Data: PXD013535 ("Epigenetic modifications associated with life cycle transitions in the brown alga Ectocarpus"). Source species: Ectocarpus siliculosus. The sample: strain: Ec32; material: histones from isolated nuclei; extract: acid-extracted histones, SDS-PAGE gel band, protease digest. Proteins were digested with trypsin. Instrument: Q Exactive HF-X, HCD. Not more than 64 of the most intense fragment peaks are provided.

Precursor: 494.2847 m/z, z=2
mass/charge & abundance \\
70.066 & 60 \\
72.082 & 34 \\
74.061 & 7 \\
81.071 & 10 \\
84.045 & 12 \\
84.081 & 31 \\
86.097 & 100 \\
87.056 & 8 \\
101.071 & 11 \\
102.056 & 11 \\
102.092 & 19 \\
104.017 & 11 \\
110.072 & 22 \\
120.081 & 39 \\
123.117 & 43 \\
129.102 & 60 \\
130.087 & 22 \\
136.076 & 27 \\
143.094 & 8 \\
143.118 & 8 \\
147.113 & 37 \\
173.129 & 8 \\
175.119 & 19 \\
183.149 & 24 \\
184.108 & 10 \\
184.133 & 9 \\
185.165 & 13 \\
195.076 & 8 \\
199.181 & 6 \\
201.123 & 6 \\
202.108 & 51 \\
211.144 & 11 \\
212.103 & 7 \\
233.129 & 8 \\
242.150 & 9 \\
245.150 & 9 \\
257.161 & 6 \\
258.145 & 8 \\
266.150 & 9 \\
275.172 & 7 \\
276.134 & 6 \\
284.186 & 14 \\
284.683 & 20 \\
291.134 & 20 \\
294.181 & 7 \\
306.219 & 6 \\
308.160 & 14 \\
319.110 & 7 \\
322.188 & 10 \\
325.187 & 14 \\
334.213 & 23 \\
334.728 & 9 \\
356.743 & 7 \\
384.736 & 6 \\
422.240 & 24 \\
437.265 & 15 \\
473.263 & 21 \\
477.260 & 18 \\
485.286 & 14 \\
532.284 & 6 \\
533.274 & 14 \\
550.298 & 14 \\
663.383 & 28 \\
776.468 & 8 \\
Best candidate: NPILQFQK 99%
Mods: none
Formula: C46H74N12O12
Calculated mass: 986.5549 Da
Share of listed intensity explained: 50%
Backbone bonds with an ion: 7 of 7
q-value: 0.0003
Organism: Ectocarpus siliculosus
Neutral mass: 986.555 Da
Residues whose order the peaks leave open: none
Fragment assignments: 70.066 imm(P); 84.045 imm(Q-NH3); 84.081 imm(K-NH3); 86.097 imm(L/I); 87.056 a1; 101.071 imm(Q); 120.081 imm(F); 129.102 y1-H2O; 130.087 y1-NH3; 147.113 y1; 184.108 a2; 195.076 b2-NH3; 212.103 b2; 257.161 y2-H2O; 258.145 y2-NH3; 275.172 y2; 308.160 b3-NH3; 325.187 b3; 422.240 y3; 437.265 y7++; 532.284 y4-H2O; 533.274 y4-NH3; 550.298 y4; 663.383 y5; 776.468 y6